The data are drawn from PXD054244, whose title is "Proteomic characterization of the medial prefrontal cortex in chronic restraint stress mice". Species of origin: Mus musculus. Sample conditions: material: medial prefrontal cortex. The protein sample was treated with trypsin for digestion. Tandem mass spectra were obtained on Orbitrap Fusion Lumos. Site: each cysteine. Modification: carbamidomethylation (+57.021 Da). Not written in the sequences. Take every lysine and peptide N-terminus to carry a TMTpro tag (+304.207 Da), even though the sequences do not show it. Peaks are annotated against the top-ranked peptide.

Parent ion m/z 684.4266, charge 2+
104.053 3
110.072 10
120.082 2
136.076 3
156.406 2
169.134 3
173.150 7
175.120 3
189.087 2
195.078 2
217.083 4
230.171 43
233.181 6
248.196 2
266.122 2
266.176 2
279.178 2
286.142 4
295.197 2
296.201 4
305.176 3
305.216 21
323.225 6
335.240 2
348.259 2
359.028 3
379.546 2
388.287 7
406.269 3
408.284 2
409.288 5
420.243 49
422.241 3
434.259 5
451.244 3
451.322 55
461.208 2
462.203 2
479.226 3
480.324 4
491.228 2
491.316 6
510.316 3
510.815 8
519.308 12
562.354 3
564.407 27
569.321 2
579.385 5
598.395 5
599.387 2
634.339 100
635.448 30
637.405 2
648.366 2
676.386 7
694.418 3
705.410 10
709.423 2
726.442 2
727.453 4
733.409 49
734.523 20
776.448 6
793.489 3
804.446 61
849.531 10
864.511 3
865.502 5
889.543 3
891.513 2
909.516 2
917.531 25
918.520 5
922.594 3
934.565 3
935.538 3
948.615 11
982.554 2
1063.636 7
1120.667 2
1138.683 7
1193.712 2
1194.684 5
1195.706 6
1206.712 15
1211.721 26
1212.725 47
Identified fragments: 286.142 = internal-DVA, 305.216 = intact tag, 420.243 = b1, 451.322 = y1, 491.316 = a2, 519.308 = b2, 564.407 = y2, 634.339 = b3, 635.448 = y3, 705.410 = a4, 733.409 = b4, 776.448 = a5, 804.446 = b5, 849.531 = y5, 917.531 = b6, 948.615 = y6
Proposed peptides: {"DVDVALK": "99%"}
Modified residues: only the fixed ones
Elemental formula: C49[13C]14H108N10[15N]4O18
Precursor error: +5.1 ppm
Bond coverage: 6 of 6
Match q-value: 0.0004
Taxon: Mus musculus
Order taken from the database: none